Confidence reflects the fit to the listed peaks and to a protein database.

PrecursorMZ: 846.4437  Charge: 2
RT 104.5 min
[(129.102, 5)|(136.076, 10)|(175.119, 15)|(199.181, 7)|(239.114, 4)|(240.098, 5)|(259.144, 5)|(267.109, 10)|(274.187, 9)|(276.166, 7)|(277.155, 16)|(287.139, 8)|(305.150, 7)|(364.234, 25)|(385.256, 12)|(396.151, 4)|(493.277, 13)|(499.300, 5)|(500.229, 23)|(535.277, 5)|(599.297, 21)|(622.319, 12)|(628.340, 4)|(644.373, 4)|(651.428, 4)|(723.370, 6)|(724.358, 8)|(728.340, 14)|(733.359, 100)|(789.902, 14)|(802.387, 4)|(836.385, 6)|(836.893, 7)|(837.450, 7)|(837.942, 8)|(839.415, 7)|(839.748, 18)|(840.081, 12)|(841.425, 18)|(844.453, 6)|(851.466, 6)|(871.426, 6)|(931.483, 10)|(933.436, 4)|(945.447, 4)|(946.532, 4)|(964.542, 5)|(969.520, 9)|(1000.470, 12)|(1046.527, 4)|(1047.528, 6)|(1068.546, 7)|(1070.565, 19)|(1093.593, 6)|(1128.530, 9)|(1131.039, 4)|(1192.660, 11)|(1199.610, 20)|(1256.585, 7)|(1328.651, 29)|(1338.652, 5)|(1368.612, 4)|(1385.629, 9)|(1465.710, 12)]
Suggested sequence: IIHEETKIEVPC[+125.0477]R
Match probability: 99%
Monoisotopic mass: 1690.8712 Da; Bonds covered: 11 of 12; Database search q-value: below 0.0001; Protein match: Filamin-A (cher, Q9VEN1); Protein's organism: Drosophila melanogaster; Observed mass: 1690.873 Da
Annotation:
733.359	y11 2+
1328.651	y10
364.234	b3
500.229	y3
599.297	y4
1199.610	y9
1070.565	y8
841.425	y6
175.119	y1
728.340	y5
789.902	y12 2+
493.277	b4
1465.710	y11
622.319	b5
1192.660	b10
267.109	int HE
969.520	y7
724.358	y11-H2O 2+
199.181	a2
723.370	b6
851.466	b7
1093.593	b9
964.542	b8
396.151	int HEE
946.532	b8-H2O
239.114	int HE-CO

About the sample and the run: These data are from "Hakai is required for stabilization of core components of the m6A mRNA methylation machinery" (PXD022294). The material is from Drosophila melanogaster. The sample was digested using trypsin. Instrument: Q Exactive Plus (fragmentation by HCD).